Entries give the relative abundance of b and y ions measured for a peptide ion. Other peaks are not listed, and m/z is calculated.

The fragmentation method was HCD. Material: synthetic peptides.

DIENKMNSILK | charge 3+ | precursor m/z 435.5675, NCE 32
* 147.113	100 y1
* 187.144	28 y3^2
* 229.118	27 b2
* 260.197	76 y2
* 358.161	2 b3
* 373.281	8 y3
* 417.249	15 y7^2
* 423.195	2 b7^2
* 460.313	17 y4
* 474.271	23 y8^2
* 538.792	15 y9^2
* 574.356	35 y5
* 705.396	62 y6
* 731.339	2 b6
* 833.491	17 y7
* 947.534	2 y8

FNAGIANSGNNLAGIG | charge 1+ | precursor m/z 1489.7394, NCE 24
* 802.405	15 y9
* 916.448	22 y10
* 987.485	24 y11
* 1173.565	62 b12
* 1228.628	31 y14
* 1244.602	67 b13
* 1301.623	26 b14
* 1414.707	100 b15

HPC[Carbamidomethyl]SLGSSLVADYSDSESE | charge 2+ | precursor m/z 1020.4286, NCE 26
* 235.092	23 y2
* 653.226	15 y6
* 816.289	20 y7
* 939.435	24 b9
* 1002.353	18 y9
* 1038.504	100 b10
* 1109.541	53 b11
* 1224.568	21 b12
* 1387.631	36 b13
* 1474.663	16 b14
* 1589.690	14 b15

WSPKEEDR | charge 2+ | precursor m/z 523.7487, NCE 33
* 175.119	25 y1
* 274.119	13 b2
* 290.146	16 y2
* 338.667	13 y5^2
* 387.193	100 y6^2
* 419.188	10 y3
* 430.709	35 y7^2
* 548.231	43 y4
* 676.326	27 y5
* 757.352	1 b6
* 773.379	94 y6
* 860.411	20 y7

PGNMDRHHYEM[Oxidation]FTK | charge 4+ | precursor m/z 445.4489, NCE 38
* 147.113	100 y1
* 155.081	25 b2
* 248.160	67 y2
* 269.124	28 b3
* 315.808	11 b8^3
* 336.150	10 b6^2
* 336.157	10 y5^2
* 370.163	11 b9^3
* 370.168	11 y8^3
* 395.229	29 y3
* 404.680	47 b7^2
* 413.177	61 b10^3
* 462.189	9 b11^3
* 473.209	94 b8^2
* 486.218	12 y7^2
* 504.224	3 y11^3
* 515.192	18 b5
* 542.238	14 y12^3
* 554.741	30 b9^2
* 554.748	30 y8^2
* 619.262	62 b10^2
* 671.293	58 b6
* 671.307	58 y5
* 692.780	6 b11^2
* 808.352	62 b7
* 834.370	6 y6
* 945.411	11 b8

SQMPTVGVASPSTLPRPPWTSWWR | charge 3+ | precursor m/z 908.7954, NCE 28
* 175.119	10 y1
* 216.098	74 b2
* 347.138	12 b3
* 644.307	6 b6
* 800.397	5 b8
* 835.434	3 y13^2
* 883.960	20 y14^2
* 927.476	27 y15^2
* 962.995	54 y16^2
* 1012.529	14 y17^2
* 1041.039	93 y18^2
* 1090.574	20 y19^2
* 1141.097	8 y20^2
* 1189.624	100 y21^2
* 1255.144	16 y22^2
* 1271.643	4 y9

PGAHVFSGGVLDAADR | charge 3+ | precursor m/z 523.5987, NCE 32
* 155.081	6 b2
* 175.119	28 y1
* 226.119	5 b3
* 330.669	7 y6^2
* 361.183	18 y3
* 363.178	17 b4
* 377.188	5 b8^2
* 405.698	21 b9^2
* 432.220	54 y4
* 462.246	19 b5
* 547.247	100 y5
* 609.314	10 b6
* 660.331	67 y6
* 696.346	6 b7
* 810.389	63 b9
* 873.442	7 y9
* 909.458	43 b10
* 960.474	11 y10

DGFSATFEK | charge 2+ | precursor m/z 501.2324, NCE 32
* 147.113	9 y1
* 173.056	12 b2
* 262.639	1 y4^2
* 276.155	13 y2
* 320.124	8 b3
* 407.156	1 b4
* 415.208	2 y7^2
* 423.224	16 y3
* 478.193	1 b5
* 524.271	21 y4
* 595.309	29 y5
* 682.341	100 y6
* 829.409	12 y7
* 886.430	2 y8

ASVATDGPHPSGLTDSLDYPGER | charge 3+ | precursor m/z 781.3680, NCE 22
* 159.076	8 b2
* 175.119	2 y1
* 258.145	18 b3
* 329.182	21 b4
* 430.230	2 b5
* 458.236	31 y4
* 545.257	8 b6
* 576.762	7 y10^2
* 595.794	3 b13^2
* 621.299	34 y5
* 646.318	4 b14^2
* 661.815	2 y12^2
* 699.331	2 b8
* 703.831	10 b15^2
* 736.326	64 y6
* 747.347	14 b16^2
* 753.857	11 y14^2
* 803.889	15 b17^2
* 836.390	3 b9
* 849.410	17 y7
* 861.402	27 b18^2
* 870.913	9 y16^2
* 899.424	41 y17^2
* 936.442	17 y8
* 942.934	11 b19^2
* 956.937	39 y18^2
* 1007.461	86 y19^2
* 1042.980	100 y20^2
* 1051.469	11 y9
* 1092.514	27 y21^2
* 1152.517	6 y10
* 1190.580	7 b13

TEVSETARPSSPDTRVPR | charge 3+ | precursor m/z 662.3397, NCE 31
* 175.119	2 y1
* 231.098	15 b2
* 272.172	1 y2
* 314.698	100 y5^2
* 330.166	2 b3
* 371.240	1 y3
* 420.738	1 y7^2
* 556.296	3 y10^2
* 628.389	1 y5
* 669.865	1 y12^2
* 720.389	1 y13^2
* 784.911	2 y14^2
* 807.890	2 b15^2
* 828.427	8 y15^2
* 877.961	8 y16^2
* 942.482	1 y17^2
* 1357.623	27 b13

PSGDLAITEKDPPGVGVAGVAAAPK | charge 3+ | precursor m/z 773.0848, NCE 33
* 147.113	10 y1
* 185.092	24 b2
* 242.114	9 b3
* 244.166	98 y2
* 315.203	18 y3
* 357.140	74 b4
* 386.240	9 y4
* 457.277	12 y5
* 470.225	23 b5
* 541.262	47 b6
* 547.322	14 y13^2
* 556.345	3 y6
* 564.283	10 b11^2
* 595.848	100 y14^2
* 612.809	5 b12^2
* 613.367	17 y7
* 653.362	1 y15^2
* 654.346	21 b7
* 661.335	1 b13^2
* 684.404	22 y8
* 689.846	2 b14^2
* 717.409	4 y16^2
* 739.380	4 b15^2
* 755.393	7 b8
* 767.891	5 b16^2
* 781.930	2 y17^2
* 783.472	5 y9
* 817.425	3 b17^2
* 832.454	7 y18^2
* 840.494	28 y10
* 852.944	1 b18^2
* 881.455	5 b19^2
* 884.436	4 b9
* 888.996	4 y19^2
* 924.515	5 y20^2
* 930.989	1 b20^2
* 939.562	4 y11
* 966.507	1 b21^2
* 981.057	1 y21^2
* 996.584	10 y12
* 1012.531	4 b10
* 1038.570	1 y22^2
* 1067.081	3 y23^2
* 1093.636	19 y13
* 1110.597	5 y24^2
* 1127.558	16 b11
* 1190.689	38 y14
* 1224.611	2 b12
* 1305.716	6 y15
* 1378.685	1 b14
* 1433.811	1 y16
* 1534.775	1 b16
* 1663.901	1 y18

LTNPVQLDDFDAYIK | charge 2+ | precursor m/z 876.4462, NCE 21
* 147.113	6 y1
* 215.139	7 b2
* 260.197	8 y2
* 329.182	24 b3
* 423.260	6 y3
* 426.235	6 b4
* 494.297	6 y4
* 525.303	14 b5
* 609.324	4 y5
* 614.298	1 y10^2
* 653.362	15 b6
* 663.832	2 y11^2
* 712.359	89 y12^2
* 756.393	5 y6
* 766.446	11 b7
* 769.380	100 y13^2
* 819.904	9 y14^2
* 871.420	7 y7
* 881.473	3 b8
* 986.447	27 y8
* 996.500	2 b9
* 1099.531	33 y9
* 1143.568	1 b10
* 1227.589	30 y10
* 1258.595	2 b11
* 1326.658	5 y11
* 1329.632	2 b12
* 1423.710	52 y12
* 1492.695	3 b13
* 1537.753	5 y13
* 1605.780	2 b14

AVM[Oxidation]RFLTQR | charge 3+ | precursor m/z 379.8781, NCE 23
* 152.092	1 y2^2
* 171.113	8 b2
* 175.119	2 y1
* 202.616	1 y3^2
* 237.628	1 b4^2
* 259.158	1 y4^2
* 303.178	3 y2
* 311.163	2 b5^2
* 318.148	1 b3
* 332.692	1 y5^2
* 367.705	1 b6^2
* 404.225	17 y3
* 410.743	6 y6^2
* 418.228	1 b7^2
* 474.249	1 b4
* 484.261	100 y7^2
* 517.309	4 y4
* 533.795	20 y8^2
* 621.318	3 b5
* 664.378	1 y5
* 734.402	1 b6

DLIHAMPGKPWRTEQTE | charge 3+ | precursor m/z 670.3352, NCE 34
* 148.060	88 y1
* 229.118	34 b2
* 240.134	10 b4^2
* 249.108	31 y2
* 479.261	49 b4
* 523.749	18 y8^2
* 550.298	99 b5
* 587.796	8 y9^2
* 664.833	19 y11^2
* 681.339	54 b6
* 730.354	7 y12^2
* 763.358	10 y6
* 765.872	11 y13^2
* 816.919	10 b14^2
* 834.402	20 y14^2
* 835.413	25 b8
* 949.437	22 y7
* 963.508	7 b9
* 1046.490	100 y8
* 1328.659	10 y11